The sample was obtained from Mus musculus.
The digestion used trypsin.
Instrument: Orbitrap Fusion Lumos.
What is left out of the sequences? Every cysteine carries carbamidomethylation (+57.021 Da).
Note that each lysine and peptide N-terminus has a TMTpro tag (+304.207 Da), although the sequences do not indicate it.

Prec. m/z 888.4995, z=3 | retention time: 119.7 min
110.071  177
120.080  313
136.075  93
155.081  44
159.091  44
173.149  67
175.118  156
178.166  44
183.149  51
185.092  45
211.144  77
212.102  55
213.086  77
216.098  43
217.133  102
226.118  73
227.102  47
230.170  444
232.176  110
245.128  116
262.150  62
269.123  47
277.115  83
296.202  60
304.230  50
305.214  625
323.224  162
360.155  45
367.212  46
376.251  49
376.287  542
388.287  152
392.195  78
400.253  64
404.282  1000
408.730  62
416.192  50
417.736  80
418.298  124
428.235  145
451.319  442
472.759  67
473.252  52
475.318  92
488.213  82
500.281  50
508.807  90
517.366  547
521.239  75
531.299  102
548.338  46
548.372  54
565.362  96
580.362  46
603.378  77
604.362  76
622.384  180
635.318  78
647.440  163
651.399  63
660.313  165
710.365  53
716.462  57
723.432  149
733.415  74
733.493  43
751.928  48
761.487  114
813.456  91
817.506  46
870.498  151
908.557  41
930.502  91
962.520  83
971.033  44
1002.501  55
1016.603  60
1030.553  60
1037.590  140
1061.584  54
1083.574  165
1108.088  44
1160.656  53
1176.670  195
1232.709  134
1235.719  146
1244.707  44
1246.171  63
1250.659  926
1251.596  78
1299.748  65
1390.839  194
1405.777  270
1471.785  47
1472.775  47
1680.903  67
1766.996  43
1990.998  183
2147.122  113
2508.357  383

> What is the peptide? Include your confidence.
* VLPFFERPDFQLFTGNK (very strong)

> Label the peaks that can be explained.
404.282 [b1] | 305.214 [intact tag] | 517.366 [b2] | 376.287 [a1] | 451.319 [y1] | 120.080 [F immonium] | 1405.777 [b9] | 1176.670 [b7-NH3] | 622.384 [y3] | 870.498 [y5] | 723.432 [y4] | 1037.590 [b6] | 761.487 [b4] | 2147.122 [y15] | 565.362 [y2] | 962.520 [b13-NH3(2+)] | 488.213 [PDFQ internal] | 392.195 [PFF internal] | 521.239 [PFFE internal] | 1680.903 [b11] | 548.338 [y2-NH3] | 360.155 [PDF internal] | 971.033 [b13(2+)] | 733.493 [a4] | 908.557 [b5]

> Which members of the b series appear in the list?
b1, b2, b4, b5, b6, b9, b11 and b13.

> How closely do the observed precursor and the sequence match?
The theoretical value, m/z 888.4996, yields a relative error of -0.1 ppm.